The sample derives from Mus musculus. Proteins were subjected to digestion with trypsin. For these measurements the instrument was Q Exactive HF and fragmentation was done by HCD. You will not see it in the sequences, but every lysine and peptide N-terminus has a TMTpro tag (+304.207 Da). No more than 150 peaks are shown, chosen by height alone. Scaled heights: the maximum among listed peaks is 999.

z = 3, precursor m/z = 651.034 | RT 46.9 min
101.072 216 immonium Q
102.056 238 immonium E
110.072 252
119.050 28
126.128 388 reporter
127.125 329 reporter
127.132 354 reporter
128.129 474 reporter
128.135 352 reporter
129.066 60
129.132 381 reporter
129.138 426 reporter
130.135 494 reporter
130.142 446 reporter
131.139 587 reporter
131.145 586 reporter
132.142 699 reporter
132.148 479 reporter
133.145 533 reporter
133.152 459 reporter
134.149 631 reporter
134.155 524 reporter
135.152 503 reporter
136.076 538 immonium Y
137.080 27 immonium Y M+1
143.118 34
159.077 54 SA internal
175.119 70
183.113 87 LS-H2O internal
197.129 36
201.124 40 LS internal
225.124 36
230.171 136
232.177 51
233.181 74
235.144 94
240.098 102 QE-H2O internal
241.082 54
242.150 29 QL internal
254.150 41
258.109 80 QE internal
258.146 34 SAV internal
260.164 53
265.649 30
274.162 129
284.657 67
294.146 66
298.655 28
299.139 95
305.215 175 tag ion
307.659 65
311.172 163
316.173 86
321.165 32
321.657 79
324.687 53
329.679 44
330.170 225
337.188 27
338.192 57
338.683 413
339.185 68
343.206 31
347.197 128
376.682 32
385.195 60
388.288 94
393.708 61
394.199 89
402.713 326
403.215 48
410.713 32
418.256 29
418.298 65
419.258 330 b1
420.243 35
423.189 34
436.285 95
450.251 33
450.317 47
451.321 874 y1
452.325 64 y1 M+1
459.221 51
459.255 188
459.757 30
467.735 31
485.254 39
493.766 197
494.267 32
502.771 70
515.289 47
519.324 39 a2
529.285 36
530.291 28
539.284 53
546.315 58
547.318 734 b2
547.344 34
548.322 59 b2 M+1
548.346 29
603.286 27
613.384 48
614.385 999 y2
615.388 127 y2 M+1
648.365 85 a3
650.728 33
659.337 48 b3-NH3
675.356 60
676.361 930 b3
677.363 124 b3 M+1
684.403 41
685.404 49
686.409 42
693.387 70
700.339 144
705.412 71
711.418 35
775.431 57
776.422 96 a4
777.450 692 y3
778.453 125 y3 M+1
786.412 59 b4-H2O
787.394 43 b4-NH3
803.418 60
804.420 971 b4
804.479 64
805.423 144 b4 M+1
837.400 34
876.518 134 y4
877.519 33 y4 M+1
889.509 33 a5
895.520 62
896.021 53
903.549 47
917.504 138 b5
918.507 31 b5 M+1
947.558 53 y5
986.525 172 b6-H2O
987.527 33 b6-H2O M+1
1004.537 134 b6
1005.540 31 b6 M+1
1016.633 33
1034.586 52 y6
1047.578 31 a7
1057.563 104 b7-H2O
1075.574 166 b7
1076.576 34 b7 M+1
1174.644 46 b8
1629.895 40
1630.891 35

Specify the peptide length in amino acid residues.
It contains 11 residues.

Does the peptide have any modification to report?
No modification to report.

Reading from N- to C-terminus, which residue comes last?
Lysine, symbol K.

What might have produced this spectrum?
NQEQLSAVYYK 0.99

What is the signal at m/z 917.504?
The annotation at m/z 917.504 is b5, which stands for the first 5 residues (NQEQL), charge 1+.

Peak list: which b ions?
b1, b2, b3, b4, b5, b6, b7 and b8.

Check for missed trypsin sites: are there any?
Zero.